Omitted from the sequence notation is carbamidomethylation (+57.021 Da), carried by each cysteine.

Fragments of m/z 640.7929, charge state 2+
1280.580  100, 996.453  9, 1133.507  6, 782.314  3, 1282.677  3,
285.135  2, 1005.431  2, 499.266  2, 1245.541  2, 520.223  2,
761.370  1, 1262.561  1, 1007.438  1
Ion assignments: 1280.580 parent, 996.453 y7, 1133.507 y8, 782.314 y6, 285.135 b2, 1005.431 b7, 499.266 b3, 520.223 y4, 761.370 b5
Best candidate: FHK(hib)FDEDEK
Confidence in the match: 0.90
Lower-ranked matches: nothing close
Modifications: hydroxyisobutyrylation on K3
Elemental formula: C58H81N13O20
Calculated mass: 1279.5721 Da
Explained intensity: 95%
Bond coverage: 5 of 8
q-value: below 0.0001
Organism: Mus musculus
Observed mass: 1279.571 Da

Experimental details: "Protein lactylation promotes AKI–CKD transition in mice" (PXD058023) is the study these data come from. Species sampled: Mus musculus. Sample details: material: kidney. The sample was digested using trypsin. Source instrument: timsTOF Pro. Note that fragments of known charge are reported as if singly charged.